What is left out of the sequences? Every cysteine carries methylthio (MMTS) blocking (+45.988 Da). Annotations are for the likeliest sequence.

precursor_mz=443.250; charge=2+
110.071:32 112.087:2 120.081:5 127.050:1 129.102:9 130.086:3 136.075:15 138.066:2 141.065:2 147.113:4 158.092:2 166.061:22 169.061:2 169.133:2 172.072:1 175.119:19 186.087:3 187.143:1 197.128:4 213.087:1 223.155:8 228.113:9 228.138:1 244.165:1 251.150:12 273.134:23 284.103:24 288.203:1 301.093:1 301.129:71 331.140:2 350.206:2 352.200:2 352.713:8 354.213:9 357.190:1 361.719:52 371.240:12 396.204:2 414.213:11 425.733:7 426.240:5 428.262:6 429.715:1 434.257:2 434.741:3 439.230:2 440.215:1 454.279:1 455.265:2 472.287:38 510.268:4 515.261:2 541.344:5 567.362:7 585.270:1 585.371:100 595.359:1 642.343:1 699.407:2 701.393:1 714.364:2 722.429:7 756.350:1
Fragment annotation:
175.12,y(1)
371.24,y(3)
472.29,y(4)
585.37,y(5)
722.43,y(6)
361.72,y(6)²⁺
301.13,b(2)
414.21,b(3)
515.26,b(4)
158.09,y(1)-NH3
354.21,y(3)-NH3
454.28,y(4)-H2O
455.27,y(4)-NH3
567.36,y(5)-H2O
352.71,y(6)-H2O²⁺
396.20,b(3)-H2O
273.13,a(2)
434.74,parent-NH3²⁺
169.13,int. PV-CO
197.13,int. PV
223.16,int. HL-CO
251.15,int. HL
352.20,int. HLT
110.07,immonium H
112.09,immonium R-NH3
136.08,immonium Y
Potential peptides:
1) YHLTPVR, probability 99%
Modified residues: none
Theoretical neutral mass: 884.4868 Da
Share of listed intensity explained: 76%
Bonds covered: 5 of 6
Protein's organism: Homo sapiens
Observed mass: 884.485 Da

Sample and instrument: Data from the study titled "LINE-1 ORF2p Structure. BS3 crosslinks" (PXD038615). The analysed material came from Homo sapiens. Purified recombinant human LINE-1 ORF2p was cross-linked with the reagent BS3 to obtain distance restraints for structural modelling. Full-length ORF2p was cross-linked at different BS3 amounts or times. Conditions of this sample: material: purified full-length ORF2p protein; treatment: BS3 cross-linker. The proteins were cleaved with trypsin. Fragmentation was carried out by HCD, with Orbitrap Exploris 480 as the instrument.